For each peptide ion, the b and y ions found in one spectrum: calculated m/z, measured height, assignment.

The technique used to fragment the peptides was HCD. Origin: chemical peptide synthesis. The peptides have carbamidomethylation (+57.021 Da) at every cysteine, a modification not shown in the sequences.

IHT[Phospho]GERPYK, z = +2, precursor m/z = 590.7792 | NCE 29
147.113	9	y1
251.150	100	b2
407.229	15	y3
432.164	8	b3
517.726	7	b8(2+)
534.237	62	y8(2+)
563.330	10	y4
618.228	5	b5
749.394	38	y6
774.329	6	b6
930.408	26	y7

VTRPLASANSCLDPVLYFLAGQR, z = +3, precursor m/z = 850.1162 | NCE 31
175.119	12	y1
201.123	5	b2
303.178	3	y2
357.224	13	b3
360.199	31	y3
431.236	30	y4
455.759	14	b9(2+)
484.272	3	y8(2+)
499.275	14	b10(2+)
544.320	27	y5
567.361	9	b5
582.332	13	y10(2+)
638.398	18	b6
691.389	54	y6
693.346	8	b13(2+)
725.430	9	b7
791.406	6	b15(2+)
796.468	20	b8
854.452	75	y7
910.510	17	b9
929.480	5	b17(2+)
967.536	63	y8
997.543	17	b10
1066.604	19	y9
1157.573	11	b11
1163.657	100	y10
1270.657	11	b12
1278.684	33	y11
1385.684	45	b13
1391.768	6	y12

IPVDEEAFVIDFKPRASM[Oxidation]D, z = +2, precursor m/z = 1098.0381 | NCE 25
211.144	10	b2
310.213	5	b3
425.239	16	b4
554.282	15	b5
683.325	29	b6
692.303	96	y6
721.361	3	y12(2+)
754.362	40	b7
756.879	6	y13(2+)
820.398	33	y7
821.401	10	y14(2+)
885.922	27	y15(2+)
901.430	35	b8
914.486	7	b16(2+)
943.435	21	y16(2+)
958.002	5	b17(2+)
967.467	96	y8
992.970	12	y17(2+)
1000.499	65	b9
1031.519	21	b18(2+)
1041.496	100	y18(2+)
1082.494	70	y9
1113.583	26	b10
1195.578	77	y10
1228.610	52	b11
1294.646	41	y11
1375.678	9	b12
1441.714	27	y12
1503.773	14	b13
1512.752	17	y13
1641.794	6	y14
1770.837	4	y15
1885.864	4	y16

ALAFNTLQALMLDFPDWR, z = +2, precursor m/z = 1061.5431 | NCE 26
175.119	30	y1
185.128	30	b2
256.166	40	b3
361.198	100	y2
573.278	100	y4
618.325	10	b6
720.346	90	y5
835.373	60	y6
859.467	10	b8
930.504	40	b9
948.457	60	y7
1043.588	40	b10
1079.498	80	y8
1192.582	60	y9
1263.619	50	y10
1391.678	50	y11
1504.762	30	y12

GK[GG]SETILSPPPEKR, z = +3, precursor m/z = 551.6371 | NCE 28
175.119	4	y1
300.167	11	b2
303.214	9	y2
313.685	14	y5(2+)
362.211	95	y6(2+)
365.690	3	b6(2+)
387.199	4	b3
405.727	30	y7(2+)
422.232	6	b7(2+)
462.269	9	y8(2+)
465.748	6	b8(2+)
514.275	3	b9(2+)
516.241	3	b4
529.309	14	y4
569.335	4	y10(2+)
617.289	13	b5
626.362	51	y5
633.856	5	y11(2+)
677.372	55	y12(2+)
723.415	100	y6
730.373	50	b6
798.441	4	y13(2+)
810.447	49	y7
843.457	18	b7
923.531	14	y8
930.489	22	b8

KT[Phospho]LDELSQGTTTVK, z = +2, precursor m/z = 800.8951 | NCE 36
147.113	46	y1
246.181	26	y2
310.116	26	b2
347.229	33	y3
448.277	33	y4
538.227	10	b4
549.324	21	y5
606.346	67	y6
734.404	28	y7
780.354	5	b6
821.436	100	y8
934.520	38	y9
1052.466	5	b9
1063.563	46	y10
1178.590	56	y11
1291.674	62	y12

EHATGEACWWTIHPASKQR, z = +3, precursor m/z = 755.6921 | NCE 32
175.119	10	y1
267.109	45	b2
338.146	21	b3
343.701	7	y6(2+)
412.230	16	y7(2+)
518.305	7	y4
612.336	7	y10(2+)
686.394	100	y6
785.391	9	y12(2+)
823.453	48	y7
856.325	7	b8
885.431	7	y14(2+)
913.941	19	y15(2+)
936.537	14	y8
964.465	19	y16(2+)
999.984	28	y17(2+)
1037.585	29	y9
1042.405	5	b9
1223.664	17	y10

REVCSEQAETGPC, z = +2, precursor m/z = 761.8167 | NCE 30
179.048	11	y1
276.101	100	y2
286.151	2	b2
333.123	50	y3
385.219	4	b3
434.170	18	y4
445.195	2	b7(2+)
480.714	3	b8(2+)
545.250	4	b4
563.213	2	y5
632.282	2	b5
634.250	2	y6
672.796	1	b12(2+)
761.325	13	b6
762.309	8	y7
889.383	12	b7
960.420	14	b8
1089.463	31	b9
1190.511	27	b10
1247.532	41	b11

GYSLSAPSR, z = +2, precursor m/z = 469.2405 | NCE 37
175.119	20	y1
221.092	29	b2
262.151	2	y2
308.124	19	b3
359.204	37	y3
430.241	37	y4
517.273	100	y5
630.357	21	y6
717.389	55	y7